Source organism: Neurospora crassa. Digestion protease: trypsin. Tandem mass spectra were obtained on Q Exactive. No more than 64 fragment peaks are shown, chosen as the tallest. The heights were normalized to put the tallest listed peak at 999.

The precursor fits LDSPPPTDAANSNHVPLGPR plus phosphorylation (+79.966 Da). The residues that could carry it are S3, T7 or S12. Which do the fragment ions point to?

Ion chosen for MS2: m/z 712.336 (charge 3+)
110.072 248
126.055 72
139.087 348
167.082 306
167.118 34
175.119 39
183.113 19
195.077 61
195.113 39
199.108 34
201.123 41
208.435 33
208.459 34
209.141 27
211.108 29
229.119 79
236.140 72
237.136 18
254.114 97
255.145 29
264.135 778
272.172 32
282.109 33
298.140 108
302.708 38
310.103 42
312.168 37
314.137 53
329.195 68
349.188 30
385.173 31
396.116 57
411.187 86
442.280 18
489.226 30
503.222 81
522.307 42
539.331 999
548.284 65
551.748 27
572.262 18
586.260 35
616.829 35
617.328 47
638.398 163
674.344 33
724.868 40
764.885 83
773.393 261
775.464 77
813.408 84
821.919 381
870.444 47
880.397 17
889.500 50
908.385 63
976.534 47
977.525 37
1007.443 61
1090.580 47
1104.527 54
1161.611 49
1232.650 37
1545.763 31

It sits on S3: LDS(+79.97)PPPTDAANSNHVPLGPR. ion(s): b3 at 396.116, y15^2 at 773.393 and y16^2 at 821.919 | fits: S3 | does not fit: T7. b3 at 396.116, y15^2 at 773.393 and y16^2 at 821.919 can be matched with the modification on S3, but not with it on S12.

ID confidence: 99%
Annotated peaks:
110.072 immonium H
167.118 internal PP-28
175.119 y1
195.113 internal PP
199.108 internal PT
201.123 a2
209.141 internal HV-28
211.108 b2-18
229.119 b2
237.136 internal HV
255.145 y2-17
272.172 y2
298.140 b3-98
312.168 y3-17
314.137 internal PTD
329.195 y3
385.173 internal PTDA
396.116 b3
411.187 internal PPTD
442.280 y4
522.307 y5-17
539.331 y5
616.829 y12^2
617.328 y12^2 13C
638.398 y6
674.344 y13^2
724.868 y14^2
764.885 y15-17^2
773.393 y15^2
775.464 y7
813.408 y16-17^2
821.919 y16^2
870.444 y17^2
889.500 y8
976.534 y9
1090.580 y10
1161.611 y11
1232.650 y12
1545.763 y15